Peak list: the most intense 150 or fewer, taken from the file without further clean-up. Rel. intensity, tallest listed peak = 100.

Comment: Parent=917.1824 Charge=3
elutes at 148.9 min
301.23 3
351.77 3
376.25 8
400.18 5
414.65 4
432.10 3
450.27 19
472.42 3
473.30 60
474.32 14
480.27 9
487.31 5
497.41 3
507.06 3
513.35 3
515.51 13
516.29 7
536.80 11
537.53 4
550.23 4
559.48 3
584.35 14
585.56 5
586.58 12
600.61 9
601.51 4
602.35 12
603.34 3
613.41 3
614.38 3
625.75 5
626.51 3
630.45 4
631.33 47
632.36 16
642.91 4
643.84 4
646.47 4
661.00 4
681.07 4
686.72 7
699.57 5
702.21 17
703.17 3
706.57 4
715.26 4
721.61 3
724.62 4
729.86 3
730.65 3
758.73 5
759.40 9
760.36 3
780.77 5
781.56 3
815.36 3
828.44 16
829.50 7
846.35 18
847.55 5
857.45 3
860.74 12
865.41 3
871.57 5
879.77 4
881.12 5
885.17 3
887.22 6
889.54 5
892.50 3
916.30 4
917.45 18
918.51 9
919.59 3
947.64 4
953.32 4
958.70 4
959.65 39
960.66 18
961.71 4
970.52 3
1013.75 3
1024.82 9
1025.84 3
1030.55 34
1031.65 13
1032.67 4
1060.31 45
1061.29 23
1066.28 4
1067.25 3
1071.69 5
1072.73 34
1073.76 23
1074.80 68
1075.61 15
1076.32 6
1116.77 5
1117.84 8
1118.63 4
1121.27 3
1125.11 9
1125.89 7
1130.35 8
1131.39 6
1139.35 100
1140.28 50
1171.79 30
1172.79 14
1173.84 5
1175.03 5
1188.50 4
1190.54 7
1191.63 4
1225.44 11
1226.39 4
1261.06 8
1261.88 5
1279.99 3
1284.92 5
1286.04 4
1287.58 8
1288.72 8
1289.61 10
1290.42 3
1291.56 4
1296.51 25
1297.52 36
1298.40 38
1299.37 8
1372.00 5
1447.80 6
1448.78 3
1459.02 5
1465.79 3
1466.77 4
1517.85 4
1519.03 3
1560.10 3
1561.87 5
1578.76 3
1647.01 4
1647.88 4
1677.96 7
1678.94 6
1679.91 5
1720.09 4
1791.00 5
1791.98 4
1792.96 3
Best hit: [+229.1629]-ATNDAGSALC[+57.0215]TSSIVIK[+229.1629]EPK[+229.1629]
Confidence in the match: 99%
Intensity explained: 54%
Protein match: Titin (Ttn, A2ASS6)
Organism: Mus musculus
Fragment annotation:
ion	m/z
b(18)²⁺	1139.35
b(17)²⁺	1074.80
y(2)	473.30
b(4)	631.33
y(16)²⁺	1060.31
y(4)	959.65
y(5)	1072.73
b(9)	1030.55
y(6)	1171.79
y(5) isotope	1073.76
b(7)	846.35
y(4) isotope	960.66
b(7)-H2O	828.44
b(4) isotope	632.36
y(6) isotope	1172.79
y(3)-H2O	584.35
y(2) isotope	474.32
b(9) isotope	1031.65
y(11)²⁺	860.74
y(6)²⁺	586.58
y(3)	602.35
y(19)²⁺	1225.44
y(5)²⁺	536.80
b(6)	759.40
y(4)²⁺	480.27
y(15)²⁺	1024.82
y(17)²⁺	1117.84
y(1)	376.25
b(18)-H2O²⁺	1130.35
b(7)-H2O isotope	829.50
b(15)	1677.96
b(10)	1190.54
b(15) isotope	1678.94
y(9)	1459.02
b(16)	1791.00
y(7)	1284.92
y(7) isotope	1286.04
b(10) isotope	1191.63
b(11)	1291.56
y(11)	1720.09
b(16) isotope	1791.98
b(14)	1578.76
b(13)	1465.79
b(6) isotope	760.36
b(1)	301.23

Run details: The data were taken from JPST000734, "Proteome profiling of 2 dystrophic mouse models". Source organism: Mus musculus. Sample details: strain: C57BL/6 background; material: tibialis anterior muscle; health: mixed: healthy and Duchenne muscular dystrophy models; time: 16 weeks of age; multiplexed genotypes: wild type, mdx, mdx52 (3 mice each). Digestion protease: trypsin. Spectra from Q Exactive, fragmentation method CID. Fragment m/z values are accurate only to about 0.5.